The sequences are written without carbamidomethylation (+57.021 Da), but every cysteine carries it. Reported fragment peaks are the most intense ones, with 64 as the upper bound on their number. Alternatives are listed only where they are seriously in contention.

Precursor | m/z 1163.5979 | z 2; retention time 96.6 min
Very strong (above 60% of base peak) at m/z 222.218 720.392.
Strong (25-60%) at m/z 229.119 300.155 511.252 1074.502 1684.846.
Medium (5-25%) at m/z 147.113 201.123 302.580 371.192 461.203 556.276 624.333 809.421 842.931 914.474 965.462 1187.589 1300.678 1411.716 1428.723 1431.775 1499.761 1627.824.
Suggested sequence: DLAAGTIGGAAQLICGHPFDTIK
Confidence: 99%
Molecular formula: C102H164N28O32S
Theoretical neutral mass: 2325.1787 Da
Precursor mass error: +1.1 ppm
Bond coverage: 13 of 22
Order not shown by the fragments: D1-L2, G5-I7, G9-A10, G16-H17, P18-I22
Fragment matches: 147.113 is y1, 201.123 is a2, 229.119 is b2, 300.155 is b3, 371.192 is b4, 461.203 is int(PFDT), 511.252 is b6-H2O, 624.333 is b7-H2O, 720.392 is y6, 809.421 is b10-H2O, 842.931 is y16²⁺, 914.474 is y8, 1074.502 is y9, 1187.589 is y10, 1300.678 is y11, 1411.716 is y12-NH3, 1428.723 is y12, 1499.761 is y13, 1627.824 is y15, 1684.846 is y16

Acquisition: In terms of species, the sample is from Cajanus cajan. Sample conditions: material: leaf. Enzyme: trypsin. The mass spectrometer was Q Exactive HF.